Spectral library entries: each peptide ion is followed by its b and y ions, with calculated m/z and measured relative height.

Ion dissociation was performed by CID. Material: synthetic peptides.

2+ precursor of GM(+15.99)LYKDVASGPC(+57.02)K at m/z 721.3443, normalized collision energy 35
[205.06,1] (b2)
[307.14,7] (y2)
[310.15,1] (y6++)
[318.15,24] (b3)
[359.68,5] (y7++)
[362.67,1] (b6++)
[404.20,31] (y3)
[412.20,6] (b7++)
[417.19,16] (y8++)
[461.22,50] (y4)
[481.21,18] (b4)
[481.24,18] (y9++)
[491.24,16] (b9++)
[548.25,58] (y5)
[562.77,32] (y10++)
[609.31,20] (b5)
[619.29,100] (y6)
[619.32,100] (y11++)
[648.29,31] (b12++)
[724.33,4] (b6)
[823.40,31] (b7)
[833.38,94] (y8)
[894.44,32] (b8)
[961.48,83] (y9)
[981.47,27] (b9)
[1038.49,14] (b10)
[1124.54,56] (y10)
[1135.55,5] (b11)
[1237.62,31] (y11)
[1295.58,18] (b12)

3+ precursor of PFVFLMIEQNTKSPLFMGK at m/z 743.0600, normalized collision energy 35
[241.63,1] (y4++)
[245.13,12] (b2)
[298.17,2] (y5++)
[335.17,2] (y3)
[344.20,11] (b3)
[390.21,1] (y7++)
[454.26,2] (y8++)
[482.24,3] (y4)
[491.27,8] (b4)
[504.78,1] (y9++)
[561.80,4] (y10++)
[595.33,1] (y5)
[604.35,13] (b5)
[625.83,6] (y11++)
[690.35,14] (y12++)
[692.38,6] (y6)
[735.39,16] (b6)
[746.90,1] (y13++)
[768.40,2] (b13++)
[779.41,9] (y7)
[812.42,40] (y14++)
[848.47,5] (b7)
[868.96,36] (y15++)
[873.47,2] (b15++)
[907.51,3] (y8)
[947.00,1] (b16++)
[977.52,4] (b8)
[992.03,100] (y17++)
[1008.55,3] (y9)
[1012.52,3] (b17++)
[1041.03,1] (b18++)
[1105.58,2] (b9)
[1122.60,2] (y10)
[1219.62,1] (b10)
[1320.67,1] (b11)
[1379.70,1] (y12)
[1448.76,1] (b12)
[1492.78,1] (y13)
[1535.79,1] (b13)
[1623.82,1] (y14)
[1632.85,1] (b14)

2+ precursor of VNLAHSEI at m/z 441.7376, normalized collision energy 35
[132.10,10] (y1)
[214.12,51] (b2)
[243.12,3] (y4++)
[261.14,1] (y2)
[311.67,2] (b6++)
[327.20,23] (b3)
[335.18,2] (y6++)
[348.18,4] (y3)
[376.19,26] (b7++)
[392.20,2] (y7++)
[398.24,3] (b4)
[485.24,8] (y4)
[535.30,9] (b5)
[556.27,48] (y5)
[622.33,3] (b6)
[669.36,100] (y6)
[751.37,67] (b7)
[783.40,23] (y7)

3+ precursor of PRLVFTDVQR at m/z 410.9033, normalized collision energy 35
[152.09,1] (y2++)
[175.12,7] (y1)
[184.13,1] (b3++)
[201.63,9] (y3++)
[233.66,14] (b4++)
[254.16,7] (b2)
[259.14,13] (y4++)
[303.18,62] (y2)
[307.19,47] (b5++)
[309.66,64] (y5++)
[357.72,71] (b6++)
[367.25,7] (b3)
[383.20,31] (y6++)
[402.25,67] (y3)
[415.23,8] (b7++)
[432.73,1] (y7++)
[464.77,26] (b8++)
[466.31,69] (b4)
[489.27,2] (y8++)
[517.27,100] (y4)
[528.80,7] (b9++)
[567.32,7] (y9++)
[613.38,57] (b5)
[618.32,54] (y5)
[714.43,11] (b6)
[765.39,8] (y6)
[829.46,11] (b7)
[928.53,1] (b8)

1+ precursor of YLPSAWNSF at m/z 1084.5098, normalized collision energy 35
[367.16,1] (y3)
[374.21,1] (b3)
[461.24,1] (b4)
[532.28,2] (b5)
[553.24,2] (y4)
[624.28,1] (y5)
[718.36,12] (b6)
[808.36,100] (y7)
[832.40,6] (b7)
[919.43,26] (b8)
[921.45,1] (y8)

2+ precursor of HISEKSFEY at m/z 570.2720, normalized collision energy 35
[182.08,8] (y1)
[234.12,1] (b4++)
[251.15,41] (b2)
[298.16,1] (b5++)
[311.12,2] (y2)
[337.16,1] (y5++)
[338.18,2] (b3)
[341.68,1] (b6++)
[415.21,4] (b7++)
[445.20,1] (y7++)
[458.19,2] (y3)
[467.22,9] (b4)
[479.74,62] (b8++)
[545.22,2] (y4)
[595.32,8] (b5)
[673.32,5] (y5)
[682.35,2] (b6)
[802.36,5] (y6)
[829.42,11] (b7)
[889.39,100] (y7)
[958.46,9] (b8)
[1002.48,18] (y8)

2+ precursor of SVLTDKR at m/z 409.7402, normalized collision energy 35
[175.12,11] (y1)
[187.11,27] (b2)
[260.15,1] (y4++)
[300.19,12] (b3)
[303.21,100] (y2)
[316.69,96] (y5++)
[322.68,2] (b6++)
[366.22,7] (y6++)
[401.24,38] (b4)
[418.24,8] (y3)
[516.27,35] (b5)
[519.29,39] (y4)
[632.37,78] (y5)
[644.36,2] (b6)

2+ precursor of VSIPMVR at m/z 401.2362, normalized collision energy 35
[175.12,2] (y1)
[187.11,5] (b2)
[251.64,4] (y4++)
[274.19,1] (y2)
[300.19,6] (b3)
[308.19,9] (y5++)
[351.70,1] (y6++)
[405.23,1] (y3)
[502.28,100] (y4)
[528.29,1] (b5)
[615.36,8] (y5)
[627.35,1] (b6)
[702.40,3] (y6)

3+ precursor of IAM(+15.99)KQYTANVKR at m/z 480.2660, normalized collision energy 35
[152.11,1] (y2++)
[175.12,3] (y1)
[185.13,5] (b2)
[201.64,1] (y3++)
[230.63,1] (b4++)
[258.67,3] (y4++)
[294.18,3] (y5++)
[294.66,2] (b5++)
[303.21,5] (y2)
[332.16,2] (b3)
[344.71,3] (y6++)
[402.28,6] (y3)
[426.24,3] (y7++)
[426.72,4] (b7++)
[462.24,3] (b8++)
[490.27,3] (y8++)
[516.33,14] (y4)
[519.26,1] (b9++)
[554.32,17] (y9++)
[568.79,1] (b10++)
[587.36,17] (y5)
[588.32,7] (b5)
[627.83,100] (y10++)
[663.35,36] (y11++)
[688.41,6] (y6)
[751.38,1] (b6)
[851.47,2] (y7)
[852.43,2] (b7)
[923.47,1] (b8)
[979.53,2] (y8)
[1037.51,1] (b9)
[1107.63,1] (y9)
[1136.58,1] (b10)
[1254.66,1] (y10)

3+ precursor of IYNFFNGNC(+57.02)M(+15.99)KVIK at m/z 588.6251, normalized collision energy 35
[180.14,1] (y3++)
[244.18,1] (y4++)
[260.20,4] (y2)
[277.15,7] (b2)
[359.27,2] (y3)
[391.20,4] (b3)
[454.74,3] (y7++)
[487.36,7] (y4)
[538.27,4] (b4)
[540.27,3] (y9++)
[613.80,11] (y10++)
[634.40,2] (y5)
[685.33,2] (b5)
[687.34,13] (y11++)
[703.30,3] (b11++)
[744.36,100] (y12++)
[752.84,1] (b12++)
[799.38,1] (b6)
[809.38,1] (b13++)
[825.89,25] (y13++)
[856.40,1] (b7)
[908.47,1] (y7)
[965.49,1] (y8)
[970.44,1] (b8)
[1079.53,2] (y9)
[1504.67,1] (b12)